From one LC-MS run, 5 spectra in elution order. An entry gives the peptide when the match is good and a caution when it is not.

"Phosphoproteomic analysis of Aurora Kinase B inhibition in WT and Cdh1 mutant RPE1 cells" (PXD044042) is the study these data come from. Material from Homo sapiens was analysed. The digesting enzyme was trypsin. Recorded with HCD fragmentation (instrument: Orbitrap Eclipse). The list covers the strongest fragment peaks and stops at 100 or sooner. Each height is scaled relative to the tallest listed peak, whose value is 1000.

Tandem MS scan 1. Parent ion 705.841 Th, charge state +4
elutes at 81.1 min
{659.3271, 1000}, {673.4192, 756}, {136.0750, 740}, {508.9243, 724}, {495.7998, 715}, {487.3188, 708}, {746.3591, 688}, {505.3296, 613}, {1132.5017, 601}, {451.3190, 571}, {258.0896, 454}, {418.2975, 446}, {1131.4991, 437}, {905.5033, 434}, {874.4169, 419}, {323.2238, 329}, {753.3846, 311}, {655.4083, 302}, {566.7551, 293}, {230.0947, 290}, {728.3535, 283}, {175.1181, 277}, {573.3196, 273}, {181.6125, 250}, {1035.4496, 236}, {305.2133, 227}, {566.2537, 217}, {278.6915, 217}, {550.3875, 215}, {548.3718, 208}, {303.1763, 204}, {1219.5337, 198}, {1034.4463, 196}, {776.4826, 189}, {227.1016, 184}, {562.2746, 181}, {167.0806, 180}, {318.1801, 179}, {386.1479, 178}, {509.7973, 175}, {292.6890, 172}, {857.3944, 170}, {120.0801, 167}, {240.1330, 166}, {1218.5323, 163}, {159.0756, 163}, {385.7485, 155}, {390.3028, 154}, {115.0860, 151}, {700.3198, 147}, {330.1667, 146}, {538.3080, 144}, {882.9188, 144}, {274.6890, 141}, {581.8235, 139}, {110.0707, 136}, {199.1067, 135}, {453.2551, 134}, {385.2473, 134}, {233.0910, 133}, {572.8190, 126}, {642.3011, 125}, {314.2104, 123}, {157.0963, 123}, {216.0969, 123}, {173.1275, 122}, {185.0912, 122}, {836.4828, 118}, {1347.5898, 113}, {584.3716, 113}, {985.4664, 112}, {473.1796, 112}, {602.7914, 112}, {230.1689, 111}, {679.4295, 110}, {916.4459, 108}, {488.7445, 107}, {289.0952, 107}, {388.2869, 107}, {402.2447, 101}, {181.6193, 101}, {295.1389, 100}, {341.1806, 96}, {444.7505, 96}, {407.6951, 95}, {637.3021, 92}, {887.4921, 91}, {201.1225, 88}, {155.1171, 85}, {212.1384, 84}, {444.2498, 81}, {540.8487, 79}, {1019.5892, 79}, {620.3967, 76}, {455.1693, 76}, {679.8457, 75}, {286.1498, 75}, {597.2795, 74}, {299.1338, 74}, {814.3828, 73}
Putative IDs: {"[TMTpro]-LS[Phospho]PAYSLGSLTGASPC[Carbamidomethyl]QSPC[Carbamidomethyl]VQR": "likely, 70%", "[TMTpro]-LSPAYS[Phospho]LGSLTGASPC[Carbamidomethyl]QSPC[Carbamidomethyl]VQR": "long shot, 30%"}
These differ only in where the modification sits.
Taxon: Homo sapiens
Fragment annotation under the best match:
136.0750	Imm-Y
175.1181	y1
216.0969	internal GAS
286.1498	y2-NH3
303.1763	y2
305.2133	cleaved tag
330.1667	y5++
386.1479	internal PC[Carbamidomethyl]Q
390.3028	a1
402.2447	y3
418.2975	b1
473.1796	internal SPC[Carbamidomethyl]Q
487.3188	b2-H3PO4
562.2746	y4
566.2537	y9++
566.7551	y9++ 13C
584.3716	b3-H3PO4
642.3011	y5-NH3
655.4083	b4-H3PO4
659.3271	y5
728.3535	y6-H2O
746.3591	y6
753.3846	b4
857.3944	y7-NH3
874.4169	y7
905.5033	b6-H3PO4
916.4459	b5
985.4664	b6-H2O
1034.4463	y8
1035.4496	y8 13C
1131.4991	y9
1132.5017	y9 13C
1218.5323	y10
1219.5337	y10 13C

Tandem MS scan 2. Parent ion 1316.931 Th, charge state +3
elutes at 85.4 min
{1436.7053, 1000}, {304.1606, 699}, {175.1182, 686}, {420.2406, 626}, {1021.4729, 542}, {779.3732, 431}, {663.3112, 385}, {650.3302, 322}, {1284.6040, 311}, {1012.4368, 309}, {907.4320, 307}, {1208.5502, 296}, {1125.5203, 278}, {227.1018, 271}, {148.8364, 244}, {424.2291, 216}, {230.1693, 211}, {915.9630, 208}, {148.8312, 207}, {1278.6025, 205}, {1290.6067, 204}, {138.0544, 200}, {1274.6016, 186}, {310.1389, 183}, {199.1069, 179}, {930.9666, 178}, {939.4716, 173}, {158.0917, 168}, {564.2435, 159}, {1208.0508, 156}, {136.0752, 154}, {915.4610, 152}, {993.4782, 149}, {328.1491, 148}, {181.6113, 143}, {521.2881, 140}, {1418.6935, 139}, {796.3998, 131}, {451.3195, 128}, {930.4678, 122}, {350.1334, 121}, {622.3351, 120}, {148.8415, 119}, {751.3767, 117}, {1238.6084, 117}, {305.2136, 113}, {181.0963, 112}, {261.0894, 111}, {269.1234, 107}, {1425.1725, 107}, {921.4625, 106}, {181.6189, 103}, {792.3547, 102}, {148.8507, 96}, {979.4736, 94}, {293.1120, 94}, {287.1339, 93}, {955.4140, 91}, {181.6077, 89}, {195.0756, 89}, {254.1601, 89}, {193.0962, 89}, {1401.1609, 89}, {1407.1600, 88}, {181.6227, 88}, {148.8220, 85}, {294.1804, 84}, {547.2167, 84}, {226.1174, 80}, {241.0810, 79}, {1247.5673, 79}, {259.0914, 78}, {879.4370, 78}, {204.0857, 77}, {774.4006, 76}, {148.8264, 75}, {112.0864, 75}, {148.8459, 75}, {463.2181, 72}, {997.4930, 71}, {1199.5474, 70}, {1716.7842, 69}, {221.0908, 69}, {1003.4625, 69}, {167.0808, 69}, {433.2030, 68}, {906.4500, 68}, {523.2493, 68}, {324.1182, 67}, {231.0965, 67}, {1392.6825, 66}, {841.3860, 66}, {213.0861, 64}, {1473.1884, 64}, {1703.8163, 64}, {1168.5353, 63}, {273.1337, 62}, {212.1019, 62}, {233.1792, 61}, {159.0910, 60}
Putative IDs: {"[TMTpro]-DTEEQNPETVNWEDRPST[Phospho]PTILGYEVMEER": "likely, 80%", "[TMTpro]-DTEEQNPETVNWEDRPS[Phospho]TPTILGYEVMEER": "long shot, 10%", "[TMTpro]-DTEEQNPET[Phospho]VNWEDRPSTPTILGYEVMEER": "long shot, 5%"}
These differ only in where the modification sits.
Taxon: Homo sapiens
Fragment annotation under the best match:
112.0864	Imm-R-NH3
136.0752	Imm-Y
158.0917	y1-NH3
159.0910	Imm-W
175.1182	y1
181.0963	internal PT-H2O
193.0962	internal GY-CO
199.1069	internal PT
212.1019	internal NP
213.0861	internal TE-H2O
221.0908	internal GY
227.1018	internal PE
231.0965	internal TE
241.0810	internal EE-H2O
254.1601	internal RP
259.0914	internal EE
261.0894	internal ME
287.1339	y2-NH3
293.1120	internal YE
304.1606	y2
305.2136	cleaved tag
310.1389	internal PET-H2O
328.1491	internal PET
350.1334	internal GYE
420.2406	b1
433.2030	y3
463.2181	internal LGYE
521.2881	b2
547.2167	y4-NH3
564.2435	y4
622.3351	a3
650.3302	b3
663.3112	y5
751.3767	a4
779.3732	b4
792.3547	y6
879.4370	a5
907.4320	b5
930.4678	y16-H3PO4++
930.9666	y16-H3PO4++ 13C
955.4140	y7
993.4782	a6
1003.4625	b6-H2O
1012.4368	y8
1021.4729	b6
1125.5203	y9
1208.0508	b18-H3PO4++
1208.5502	b18-H3PO4++ 13C
1238.6084	y10
1247.5673	b8
1418.6935	y12-H2O
1436.7053	y12
1703.8163	y15-H3PO4

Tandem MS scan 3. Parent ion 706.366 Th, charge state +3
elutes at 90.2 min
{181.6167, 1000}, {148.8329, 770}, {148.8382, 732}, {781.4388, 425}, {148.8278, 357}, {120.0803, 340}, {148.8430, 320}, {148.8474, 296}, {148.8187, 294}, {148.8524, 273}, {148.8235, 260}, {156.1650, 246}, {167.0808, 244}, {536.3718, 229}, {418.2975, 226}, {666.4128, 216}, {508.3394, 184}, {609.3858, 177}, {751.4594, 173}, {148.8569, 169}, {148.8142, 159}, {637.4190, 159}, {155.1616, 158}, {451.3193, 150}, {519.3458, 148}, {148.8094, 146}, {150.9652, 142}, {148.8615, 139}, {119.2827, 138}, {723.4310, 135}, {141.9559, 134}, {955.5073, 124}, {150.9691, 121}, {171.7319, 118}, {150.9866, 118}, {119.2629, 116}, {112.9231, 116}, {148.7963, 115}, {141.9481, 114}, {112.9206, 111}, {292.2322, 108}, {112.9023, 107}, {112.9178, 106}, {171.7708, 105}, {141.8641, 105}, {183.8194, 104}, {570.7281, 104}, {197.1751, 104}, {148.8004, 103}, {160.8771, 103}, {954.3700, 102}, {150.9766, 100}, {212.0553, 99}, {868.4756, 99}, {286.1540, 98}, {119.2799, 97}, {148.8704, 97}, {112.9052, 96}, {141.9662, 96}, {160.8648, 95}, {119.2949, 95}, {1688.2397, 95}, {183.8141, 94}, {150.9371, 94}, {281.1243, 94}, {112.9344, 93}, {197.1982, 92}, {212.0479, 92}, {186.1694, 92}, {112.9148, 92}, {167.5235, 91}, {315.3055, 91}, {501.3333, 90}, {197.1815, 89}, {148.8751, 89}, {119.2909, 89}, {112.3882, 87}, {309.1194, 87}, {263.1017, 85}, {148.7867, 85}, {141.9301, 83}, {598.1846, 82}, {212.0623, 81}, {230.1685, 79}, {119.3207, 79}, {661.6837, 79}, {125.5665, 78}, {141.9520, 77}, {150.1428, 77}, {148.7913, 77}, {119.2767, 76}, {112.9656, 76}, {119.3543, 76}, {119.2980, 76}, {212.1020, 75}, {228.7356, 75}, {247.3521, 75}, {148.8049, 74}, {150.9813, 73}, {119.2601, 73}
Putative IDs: {"[TMTpro]-LTFDTTFS[Phospho]PNTGK[TMTpro]": "likely, 70%", "[TMTpro]-LTFDTT[Phospho]FSPNTGK[TMTpro]": "long shot, 15%", "[TMTpro]-LTFDT[Phospho]TFSPNTGK[TMTpro]": "long shot, 5%"}
These differ only in where the modification sits.
Taxon: Homo sapiens
Fragment annotation under the best match:
120.0803	Imm-F
418.2975	b1
451.3193	y1
501.3333	b2-H2O
508.3394	y2
519.3458	b2
609.3858	y3
666.4128	b3
723.4310	y4
781.4388	b4

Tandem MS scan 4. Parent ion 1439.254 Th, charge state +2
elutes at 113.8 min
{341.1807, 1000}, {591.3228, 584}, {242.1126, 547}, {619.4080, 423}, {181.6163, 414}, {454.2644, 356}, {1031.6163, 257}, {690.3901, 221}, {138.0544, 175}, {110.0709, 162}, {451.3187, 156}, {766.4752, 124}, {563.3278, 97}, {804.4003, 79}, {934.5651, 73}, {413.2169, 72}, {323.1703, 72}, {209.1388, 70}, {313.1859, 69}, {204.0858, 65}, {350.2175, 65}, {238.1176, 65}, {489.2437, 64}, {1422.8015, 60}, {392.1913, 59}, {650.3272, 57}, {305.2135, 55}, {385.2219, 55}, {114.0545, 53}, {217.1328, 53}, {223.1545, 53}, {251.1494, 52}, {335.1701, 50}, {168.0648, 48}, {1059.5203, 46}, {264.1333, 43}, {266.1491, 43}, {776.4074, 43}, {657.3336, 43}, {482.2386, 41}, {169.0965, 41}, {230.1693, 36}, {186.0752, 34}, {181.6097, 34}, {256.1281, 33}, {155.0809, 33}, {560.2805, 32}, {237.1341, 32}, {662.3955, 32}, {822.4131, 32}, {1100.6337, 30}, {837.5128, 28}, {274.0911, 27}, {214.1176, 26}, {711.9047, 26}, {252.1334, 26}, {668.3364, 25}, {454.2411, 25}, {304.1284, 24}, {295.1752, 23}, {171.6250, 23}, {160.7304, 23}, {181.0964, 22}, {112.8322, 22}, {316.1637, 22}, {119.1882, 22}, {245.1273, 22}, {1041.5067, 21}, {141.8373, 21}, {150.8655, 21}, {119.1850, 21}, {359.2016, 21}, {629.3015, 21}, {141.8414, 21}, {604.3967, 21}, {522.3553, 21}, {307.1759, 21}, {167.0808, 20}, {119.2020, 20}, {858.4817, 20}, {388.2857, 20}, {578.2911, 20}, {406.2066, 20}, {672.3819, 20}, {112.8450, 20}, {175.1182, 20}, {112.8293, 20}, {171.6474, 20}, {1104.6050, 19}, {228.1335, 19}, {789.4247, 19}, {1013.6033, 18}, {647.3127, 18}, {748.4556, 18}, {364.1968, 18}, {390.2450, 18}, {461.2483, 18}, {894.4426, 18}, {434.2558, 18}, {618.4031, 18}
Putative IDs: {"[Acetyl]-AQVLHVPAPFPGTPGPAS[Phospho]PPAFPAK[TMTpro]": "near certain, 99%"}
Modified residues: acetylation on the N-terminus, phosphorylation on S18 and a TMTpro tag on K25
Taxon: Homo sapiens
Fragment annotation:
110.0709	Imm-H
114.0545	b1
155.0809	internal PG
169.0965	internal PA
209.1388	internal HV-CO
214.1176	a2
217.1328	internal PF-CO
223.1545	internal LH-CO
228.1335	internal QV
237.1341	internal HV
238.1176	internal PGT-H2O
242.1126	b2
245.1273	internal PF
251.1494	internal LH
252.1334	internal PGP
256.1281	internal PGT
266.1491	internal PAP
305.2135	cleaved tag
313.1859	a3
316.1637	internal APF
323.1703	b3-H2O
341.1807	b3
350.2175	internal VLH
413.2169	internal PAPF
451.3187	y1
454.2644	b4
522.3553	y2
563.3278	a5
591.3228	b5
619.4080	y3
662.3955	a6
672.3819	b6-H2O
690.3901	b6
711.9047	y12-H3PO4++
766.4752	y4
837.5128	y5
858.4817	b8
934.5651	y6
1031.6163	y7
1100.6337	y8-H3PO4
1422.8015	y12-H3PO4

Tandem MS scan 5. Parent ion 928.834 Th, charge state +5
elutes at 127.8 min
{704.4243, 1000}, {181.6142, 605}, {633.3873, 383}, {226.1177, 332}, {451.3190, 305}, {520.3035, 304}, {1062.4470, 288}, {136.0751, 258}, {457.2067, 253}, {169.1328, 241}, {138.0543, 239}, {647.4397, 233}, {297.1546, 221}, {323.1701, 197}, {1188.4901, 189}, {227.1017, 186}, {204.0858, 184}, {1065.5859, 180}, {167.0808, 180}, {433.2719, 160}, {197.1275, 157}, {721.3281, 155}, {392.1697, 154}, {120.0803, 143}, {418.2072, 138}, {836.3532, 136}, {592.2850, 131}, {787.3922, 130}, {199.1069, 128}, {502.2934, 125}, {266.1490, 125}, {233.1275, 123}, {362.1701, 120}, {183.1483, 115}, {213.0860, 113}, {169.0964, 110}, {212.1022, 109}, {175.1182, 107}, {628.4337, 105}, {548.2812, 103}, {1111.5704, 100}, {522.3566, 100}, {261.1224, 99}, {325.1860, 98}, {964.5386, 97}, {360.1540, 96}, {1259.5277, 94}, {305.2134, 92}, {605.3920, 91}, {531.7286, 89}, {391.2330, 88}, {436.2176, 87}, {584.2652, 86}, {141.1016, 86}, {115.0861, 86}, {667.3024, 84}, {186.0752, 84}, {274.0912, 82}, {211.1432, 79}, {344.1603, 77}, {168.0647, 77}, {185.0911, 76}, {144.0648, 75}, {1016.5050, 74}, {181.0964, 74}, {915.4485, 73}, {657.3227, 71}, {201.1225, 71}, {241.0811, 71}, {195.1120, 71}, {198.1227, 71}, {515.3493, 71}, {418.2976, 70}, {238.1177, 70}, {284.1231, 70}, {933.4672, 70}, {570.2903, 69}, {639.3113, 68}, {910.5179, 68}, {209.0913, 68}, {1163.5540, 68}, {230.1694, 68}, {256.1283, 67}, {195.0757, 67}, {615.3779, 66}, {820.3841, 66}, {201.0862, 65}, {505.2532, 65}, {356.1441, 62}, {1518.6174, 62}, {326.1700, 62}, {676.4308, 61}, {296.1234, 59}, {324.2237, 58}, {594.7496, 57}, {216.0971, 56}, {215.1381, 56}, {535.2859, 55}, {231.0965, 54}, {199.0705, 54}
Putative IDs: {"[TMTpro]-QSLAPYTPPFDLSYLTEPAQSAETIEEAGS[Phospho]PEDESLGC[Carbamidomethyl]R": "very likely, 90%"}
Modified residues: a TMTpro tag on the N-terminus, phosphorylation on S30 and carbamidomethylation on C38
Taxon: Homo sapiens
Fragment annotation:
120.0803	Imm-F
136.0751	Imm-Y
175.1182	y1
297.1546	internal PAQ
305.2134	cleaved tag
344.1603	internal PYT-H2O
360.1540	internal PFD
362.1701	internal PYT
392.1697	y3
433.2719	b1
457.2067	internal PPFD
502.2934	b2-H2O
505.2532	y4
520.3035	b2
531.7286	y9++
570.2903	internal PPFDL
584.2652	internal PAQSAE
592.2850	y5
594.7496	y11-H3PO4++
605.3920	a3
615.3779	b3-H2O
633.3873	b3
657.3227	internal PPFDLS
676.4308	a4
704.4243	b4
721.3281	y6
836.3532	y7
964.5386	b6
1062.4470	y9
1065.5859	b7
1188.4901	y11-H3PO4
1259.5277	y12-H3PO4